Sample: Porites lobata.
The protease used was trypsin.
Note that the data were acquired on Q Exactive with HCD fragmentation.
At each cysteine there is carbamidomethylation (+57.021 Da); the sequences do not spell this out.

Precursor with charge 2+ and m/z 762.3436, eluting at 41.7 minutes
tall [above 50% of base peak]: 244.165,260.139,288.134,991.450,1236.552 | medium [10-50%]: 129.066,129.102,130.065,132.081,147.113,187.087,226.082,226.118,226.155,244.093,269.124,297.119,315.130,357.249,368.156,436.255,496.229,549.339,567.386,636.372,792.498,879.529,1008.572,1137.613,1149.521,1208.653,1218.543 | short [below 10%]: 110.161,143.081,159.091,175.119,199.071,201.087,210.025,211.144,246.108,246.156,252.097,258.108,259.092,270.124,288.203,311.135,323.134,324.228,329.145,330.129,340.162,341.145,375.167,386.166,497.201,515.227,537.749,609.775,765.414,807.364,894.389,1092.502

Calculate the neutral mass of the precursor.
Neutral mass: 1522.673 Da; formula: (m/z − 1.00728) × 2.

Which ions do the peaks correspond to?
y1+ +R 175.12, y2+ +I 288.20, y6+ 807.36, y8+ +PS 991.45, y8++ 496.23, y9+ +T 1092.50, y10+ +G 1149.52, y11+ +S 1236.55, b2+ +TW 288.13, b3+ +S 375.17, y9-H2O++ 537.75, y11-H2O+ 1218.54, y11-H2O++ 609.78, b2-H2O+ 270.12, b5-H2O+ 515.23, a2+ 260.14, internal SGT 246.11, immonium W 159.09

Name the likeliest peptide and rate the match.
TWSGTPSTCEEIR (0.99)

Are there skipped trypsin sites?
Zero missed sites.

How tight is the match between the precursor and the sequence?
theoretical_mz=762.3434; error=+0.3 ppm.

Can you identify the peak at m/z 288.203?
The ion y2+ accounts for m/z 288.203: the last 2 residues (IR), charge 1+.